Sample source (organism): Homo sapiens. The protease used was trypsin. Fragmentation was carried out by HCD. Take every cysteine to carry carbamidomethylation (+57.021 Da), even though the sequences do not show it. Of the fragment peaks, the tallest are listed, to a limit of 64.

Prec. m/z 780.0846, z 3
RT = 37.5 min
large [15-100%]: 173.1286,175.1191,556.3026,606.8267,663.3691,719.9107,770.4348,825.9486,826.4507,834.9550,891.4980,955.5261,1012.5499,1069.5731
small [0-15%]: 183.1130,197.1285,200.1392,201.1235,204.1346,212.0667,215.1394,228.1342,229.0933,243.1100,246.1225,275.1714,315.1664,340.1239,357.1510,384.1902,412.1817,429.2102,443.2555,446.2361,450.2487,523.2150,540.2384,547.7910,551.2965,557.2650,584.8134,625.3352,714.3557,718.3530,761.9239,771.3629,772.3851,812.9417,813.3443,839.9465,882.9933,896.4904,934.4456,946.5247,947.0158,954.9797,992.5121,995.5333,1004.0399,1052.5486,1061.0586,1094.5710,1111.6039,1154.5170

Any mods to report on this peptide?
No, nothing to report.

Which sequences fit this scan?
  SLNNQIETLLTPEGSRKNPAR	high, 99%

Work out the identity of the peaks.
a2 = 173.13, y1 = 175.12, b2-H2O = 183.11, int(TL-H2O) = 197.13, int(LN-CO) = 200.14, b2 = 201.12, int(TL) = 215.14, int(LN) = 228.13, int(NN) = 229.09, int(NQ) = 243.11, b3 = 315.17, int(NNQ) = 357.15, b4-NH3 = 412.18, b4 = 429.21, y8²⁺ = 443.26, b5-NH3 = 540.24, y10-NH3²⁺ = 547.79, y10²⁺ = 556.30, b5 = 557.27, y11²⁺ = 606.83, y12²⁺ = 663.37, y13²⁺ = 719.91, y14-NH3²⁺ = 761.92, y14²⁺ = 770.43, y15-H2O²⁺ = 825.95, y15-NH3²⁺ = 826.45, y15²⁺ = 834.96, y16-NH3²⁺ = 882.99, y16²⁺ = 891.50, y17-H2O²⁺ = 946.52, y17-NH3²⁺ = 947.02, y17²⁺ = 955.53, y18-NH3²⁺ = 1004.04, y18²⁺ = 1012.55, y19-NH3²⁺ = 1061.06, y19²⁺ = 1069.57, y10-NH3 = 1094.57, y10 = 1111.60

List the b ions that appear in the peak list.
b2, b3, b4 and b5.